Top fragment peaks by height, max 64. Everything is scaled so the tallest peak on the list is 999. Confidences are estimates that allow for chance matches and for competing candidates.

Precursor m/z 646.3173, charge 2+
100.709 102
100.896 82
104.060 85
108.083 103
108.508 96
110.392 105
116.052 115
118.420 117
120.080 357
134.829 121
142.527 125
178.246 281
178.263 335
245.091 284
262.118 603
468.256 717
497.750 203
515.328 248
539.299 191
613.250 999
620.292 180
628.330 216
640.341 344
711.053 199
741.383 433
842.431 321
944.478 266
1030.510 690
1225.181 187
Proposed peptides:
1. FNSTTTTAPSHK (0.99)
Molecular formula: C55H86N16O20
Monoisotopic mass: 1290.6204 Da
Error: -0.3 ppm
Intensity explained: 49%
Cleavages seen: 6 of 11
Neutral mass: 1290.620 Da
Order not fixed by the main ion series: F1-N2, S3-T4, P9-K12
Fragment assignments:
m/z 120.080: immonium F
m/z 245.091: b2-NH3
m/z 262.118: b2
m/z 468.256: y4
m/z 539.299: y5
m/z 640.341: y6
m/z 741.383: y7
m/z 842.431: y8
m/z 1030.510: y10

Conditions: Recorded for this sample: organism: Saccharomyces cerevisiae. Protease: trypsin. Dissociation method: HCD.